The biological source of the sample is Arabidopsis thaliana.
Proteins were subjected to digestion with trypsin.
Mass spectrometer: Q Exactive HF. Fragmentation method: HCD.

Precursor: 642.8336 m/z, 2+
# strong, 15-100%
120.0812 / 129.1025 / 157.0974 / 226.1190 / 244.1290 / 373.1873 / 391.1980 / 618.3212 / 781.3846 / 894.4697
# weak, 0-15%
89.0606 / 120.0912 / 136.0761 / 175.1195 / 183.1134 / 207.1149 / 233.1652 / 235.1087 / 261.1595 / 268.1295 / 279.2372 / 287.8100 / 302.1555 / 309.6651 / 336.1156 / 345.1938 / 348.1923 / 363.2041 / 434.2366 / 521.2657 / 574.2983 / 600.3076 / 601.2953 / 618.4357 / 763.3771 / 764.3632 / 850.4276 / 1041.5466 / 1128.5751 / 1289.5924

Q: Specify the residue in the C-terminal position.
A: Arginine, R.

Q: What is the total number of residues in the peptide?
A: The peptide is 11 residues long.

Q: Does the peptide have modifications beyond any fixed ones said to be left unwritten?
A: Yes, it has carbamylation on the N-terminus.

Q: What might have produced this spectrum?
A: [Carbamyl]-LSFLYPSTTGR
Confidence: good, 90%
Not ruled out: -

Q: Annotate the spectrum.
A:
120.0812  imm(F)
129.1025  a1
136.0761  imm(Y)
157.0974  b1
175.1195  y1
207.1149  int(SF-CO)
226.1190  b2-H2O
233.1652  int(FL-CO)
235.1087  int(SF)
244.1290  b2
261.1595  int(FL)
309.6651  y6^2+
348.1923  int(SFL)
363.2041  a3
373.1873  b3-H2O
391.1980  b3
434.2366  y4
521.2657  y5
600.3076  y6-H2O
601.2953  y6-NH3
618.3212  y6
763.3771  y7-H2O
764.3632  y7-NH3
781.3846  y7
894.4697  y8
1041.5466  y9
1128.5751  y10